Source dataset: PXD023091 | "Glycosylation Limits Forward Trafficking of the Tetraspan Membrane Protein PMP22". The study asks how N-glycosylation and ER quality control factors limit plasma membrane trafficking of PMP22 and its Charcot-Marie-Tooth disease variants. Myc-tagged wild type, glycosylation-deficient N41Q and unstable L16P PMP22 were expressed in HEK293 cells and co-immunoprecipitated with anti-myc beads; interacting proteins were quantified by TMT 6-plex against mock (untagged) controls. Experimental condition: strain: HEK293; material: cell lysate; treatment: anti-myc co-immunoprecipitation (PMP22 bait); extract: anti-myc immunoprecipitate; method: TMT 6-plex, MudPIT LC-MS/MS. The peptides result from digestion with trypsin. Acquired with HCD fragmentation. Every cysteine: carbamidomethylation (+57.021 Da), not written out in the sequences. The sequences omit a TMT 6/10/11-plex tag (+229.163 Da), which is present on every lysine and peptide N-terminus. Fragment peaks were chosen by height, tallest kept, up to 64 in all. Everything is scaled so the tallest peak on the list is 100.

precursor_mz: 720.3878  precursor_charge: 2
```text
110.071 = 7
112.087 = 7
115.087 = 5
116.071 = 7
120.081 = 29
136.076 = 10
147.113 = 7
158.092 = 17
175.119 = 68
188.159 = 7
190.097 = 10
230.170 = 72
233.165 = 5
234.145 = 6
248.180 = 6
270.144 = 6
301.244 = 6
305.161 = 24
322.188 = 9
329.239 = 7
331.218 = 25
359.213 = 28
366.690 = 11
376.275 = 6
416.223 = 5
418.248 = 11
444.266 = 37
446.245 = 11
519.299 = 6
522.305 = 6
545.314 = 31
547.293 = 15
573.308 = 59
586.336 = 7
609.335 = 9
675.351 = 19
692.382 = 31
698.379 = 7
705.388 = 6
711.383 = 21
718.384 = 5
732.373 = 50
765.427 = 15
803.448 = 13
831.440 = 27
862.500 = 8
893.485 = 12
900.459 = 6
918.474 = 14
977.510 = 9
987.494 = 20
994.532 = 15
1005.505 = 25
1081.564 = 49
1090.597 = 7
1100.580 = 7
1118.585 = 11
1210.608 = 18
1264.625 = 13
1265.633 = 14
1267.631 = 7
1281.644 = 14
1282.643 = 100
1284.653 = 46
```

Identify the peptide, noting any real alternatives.
ESTQGVSSLFR
Match confidence: very strong

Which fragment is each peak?
230.170 = tag ion, 175.119 = y1, 732.373 = b5, 1081.564 = y10, 120.081 = immonium F, 359.213 = b1, 831.440 = b6, 331.218 = a1, 1005.505 = b8, 305.161 = y2-NH3, 711.383 = parent-H2O++, 987.494 = b8-H2O, 675.351 = b4, 158.092 = y1-NH3, 547.293 = b3, 994.532 = y9, 765.427 = y7, 918.474 = b7, 803.448 = a6, 893.485 = y8, 446.245 = b2, 1118.585 = b9, 418.248 = a2, 609.335 = y5, 977.510 = y9-NH3, 322.188 = y2, 112.087 = immonium R-NH3, 1090.597 = a9, 1100.580 = b9-H2O, 900.459 = b7-H2O, 522.305 = y4, 519.299 = a3

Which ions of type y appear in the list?
y1, y2, y4, y5, y7, y8, y9 and y10.

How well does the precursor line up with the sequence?
The m/z should be 720.3882 in theory, so the error is -0.6 ppm.

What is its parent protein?
Sorting nexin-29 (SNX29, Q8TEQ0), residues 209 to 219.

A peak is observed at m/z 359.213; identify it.
Assignment for m/z 359.213: b1, i.e. the first residue (E), charge 1+.